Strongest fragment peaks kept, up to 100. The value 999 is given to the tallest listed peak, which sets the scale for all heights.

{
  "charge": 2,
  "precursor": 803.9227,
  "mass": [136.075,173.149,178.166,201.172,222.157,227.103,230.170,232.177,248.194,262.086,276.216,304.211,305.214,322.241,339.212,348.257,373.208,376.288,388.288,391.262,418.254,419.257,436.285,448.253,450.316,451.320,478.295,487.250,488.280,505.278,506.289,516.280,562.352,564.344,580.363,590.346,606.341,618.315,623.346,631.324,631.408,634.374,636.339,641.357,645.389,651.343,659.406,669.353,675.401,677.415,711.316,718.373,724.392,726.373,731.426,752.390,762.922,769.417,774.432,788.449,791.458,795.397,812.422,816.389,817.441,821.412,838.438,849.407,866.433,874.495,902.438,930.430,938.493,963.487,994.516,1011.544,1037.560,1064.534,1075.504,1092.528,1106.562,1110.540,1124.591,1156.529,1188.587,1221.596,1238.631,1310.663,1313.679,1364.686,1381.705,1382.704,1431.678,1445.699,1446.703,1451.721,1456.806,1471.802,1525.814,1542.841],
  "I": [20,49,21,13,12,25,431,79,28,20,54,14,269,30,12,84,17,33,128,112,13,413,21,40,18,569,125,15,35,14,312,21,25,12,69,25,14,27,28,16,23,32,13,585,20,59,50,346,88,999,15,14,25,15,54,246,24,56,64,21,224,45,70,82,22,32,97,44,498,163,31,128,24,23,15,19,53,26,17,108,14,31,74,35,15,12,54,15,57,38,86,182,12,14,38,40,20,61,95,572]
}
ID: [+304.2071]-NSYM[+15.9949]NPEK[+304.2071]
Chance of being right: 0.99
Competing matches: none close
Formula: C57[13C]14H113N13[15N]4O22S
Monoisotopic mass: 1605.8318 Da
Matched intensity: 63%
Bonds covered: 7 of 7
From protein: Neprilysin (MME, P08473)
Measured neutral mass: 1605.831 Da
Assigned peaks: y1+ at 451.320; y2+ at 580.363; y3+ at 677.415; y4+ at 791.458; y5+ at 938.493; y7+ at 1188.587; b1+ at 419.257; b2+ at 506.289; b3+ at 669.353; b4+ at 816.389; b5+ at 930.430; b7+ at 1156.529; y2-H2O+ at 562.352; y3-H2O+ at 659.406; y4-NH3+ at 774.432; y5-CH4SO+ at 874.495; y6-CH4SO+ at 1037.560; y7-CH4SO+ at 1124.591; b2-H2O+ at 488.280; b3-H2O+ at 651.343; b4-CH4SO+ at 752.390; b5-CH4SO+ at 866.433; b6-CH4SO+ at 963.487; b7-CH4SO+ at 1092.528; a1+ at 391.262; a2+ at 478.295; a3+ at 641.357; a5+ at 902.438; PE internal at 227.103; M[+15.9949]N internal at 262.086; immonium Y at 136.075; cleaved tag at 305.214

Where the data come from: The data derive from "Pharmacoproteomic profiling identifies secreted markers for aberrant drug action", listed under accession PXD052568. Species of origin: Homo sapiens. Recorded for this sample: strain: HepaRG. For digestion, trypsin was used.